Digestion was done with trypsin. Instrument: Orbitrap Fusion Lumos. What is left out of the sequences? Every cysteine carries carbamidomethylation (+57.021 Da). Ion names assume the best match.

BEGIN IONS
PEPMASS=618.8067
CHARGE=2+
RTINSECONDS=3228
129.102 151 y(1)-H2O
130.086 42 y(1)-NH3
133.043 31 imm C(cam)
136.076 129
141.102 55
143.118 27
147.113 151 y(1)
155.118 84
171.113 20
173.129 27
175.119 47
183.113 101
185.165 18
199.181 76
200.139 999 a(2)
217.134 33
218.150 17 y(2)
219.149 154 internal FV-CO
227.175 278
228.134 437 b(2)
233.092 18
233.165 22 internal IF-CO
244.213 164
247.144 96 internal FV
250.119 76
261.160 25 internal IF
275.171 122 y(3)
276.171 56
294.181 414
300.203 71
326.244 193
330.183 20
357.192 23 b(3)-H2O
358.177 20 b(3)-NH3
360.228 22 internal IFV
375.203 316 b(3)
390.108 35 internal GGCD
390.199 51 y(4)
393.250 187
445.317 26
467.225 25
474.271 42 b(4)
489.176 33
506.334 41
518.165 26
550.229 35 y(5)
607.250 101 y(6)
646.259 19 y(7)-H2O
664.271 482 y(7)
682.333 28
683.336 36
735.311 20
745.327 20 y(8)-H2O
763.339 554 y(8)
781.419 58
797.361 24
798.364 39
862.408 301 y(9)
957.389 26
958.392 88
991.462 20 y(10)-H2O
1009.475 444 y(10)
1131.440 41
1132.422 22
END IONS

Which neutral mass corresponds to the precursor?
From (m/z − 1.00728) × 2 we get 1235.599 Da.

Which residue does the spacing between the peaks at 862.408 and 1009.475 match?
The residue matching the gap of 147.067 is phenylalanine (F), residue mass 147.068.

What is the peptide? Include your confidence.
NIFVVGGCDGAK
Match confidence: near certain, 99%

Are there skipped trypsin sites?
None.

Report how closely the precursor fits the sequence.
+1.6 ppm, based on a calculated m/z of 618.8057.